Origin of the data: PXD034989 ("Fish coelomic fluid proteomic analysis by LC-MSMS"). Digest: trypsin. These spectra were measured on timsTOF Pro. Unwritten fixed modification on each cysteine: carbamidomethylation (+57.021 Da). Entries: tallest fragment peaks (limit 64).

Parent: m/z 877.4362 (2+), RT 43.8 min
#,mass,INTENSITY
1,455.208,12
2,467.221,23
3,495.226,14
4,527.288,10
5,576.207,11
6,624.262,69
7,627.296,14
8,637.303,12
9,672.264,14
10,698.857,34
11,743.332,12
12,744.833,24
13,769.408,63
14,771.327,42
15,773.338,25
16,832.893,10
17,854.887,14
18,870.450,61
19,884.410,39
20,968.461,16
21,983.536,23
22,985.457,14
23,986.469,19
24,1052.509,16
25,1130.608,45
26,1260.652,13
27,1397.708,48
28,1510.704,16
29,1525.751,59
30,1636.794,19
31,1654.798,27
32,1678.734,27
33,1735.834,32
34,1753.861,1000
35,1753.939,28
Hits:
1. VEEHEFITPVEEAPK (0.99)
Mods: none
Calculated monoisotopic mass: 1752.8570 Da
Precursor mass error: +0.5 ppm
Intensity explained: 82%
Backbone bonds with an ion: 9 of 14
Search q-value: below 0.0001
Neutral mass: 1752.858 Da
Residues the ladder does not order: P9-A13, P14-K15
Fragment matches: 467.221 [a(4)], 495.226 [b(4)], 624.262 [b(5)], 698.857 [y(12) 2+], 743.332 [a(6)], 769.408 [y(7)], 771.327 [b(6)], 870.450 [y(8)], 884.410 [b(7)], 983.536 [y(9)], 985.457 [b(8)], 1130.608 [y(10)], 1510.704 [b(13)], 1525.751 [y(13)], 1636.794 [y(14)-H2O], 1654.798 [y(14)], 1753.861 [precursor]